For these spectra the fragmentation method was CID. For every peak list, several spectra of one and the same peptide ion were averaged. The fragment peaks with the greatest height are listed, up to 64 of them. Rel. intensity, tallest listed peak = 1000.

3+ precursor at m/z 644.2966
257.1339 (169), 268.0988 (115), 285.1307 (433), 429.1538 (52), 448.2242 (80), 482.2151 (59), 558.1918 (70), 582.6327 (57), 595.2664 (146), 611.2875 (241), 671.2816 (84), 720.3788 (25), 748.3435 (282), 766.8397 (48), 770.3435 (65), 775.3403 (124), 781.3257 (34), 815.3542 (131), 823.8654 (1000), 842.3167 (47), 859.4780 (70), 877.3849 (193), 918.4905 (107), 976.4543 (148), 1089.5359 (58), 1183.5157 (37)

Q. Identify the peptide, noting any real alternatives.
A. FHPTDDELVEHYLC[Carbamidomethyl]R
ID confidence: 99%
Could also be: nothing close

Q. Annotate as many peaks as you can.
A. 257.1339 (a(2)); 285.1307 (b(2)); 429.1538 (internal PTDD); 448.2242 (y(3)); 558.1918 (internal PTDDE); 595.2664 (y(14)+++); 611.2875 (y(4)); 671.2816 (internal PTDDEL); 748.3435 (y(5)); 775.3403 (y(12)++); 815.3542 (y(13)-NH3++); 823.8654 (y(13)++); 842.3167 (b(7)); 877.3849 (y(6)); 976.4543 (y(7)); 1089.5359 (y(8)); 1183.5157 (b(10))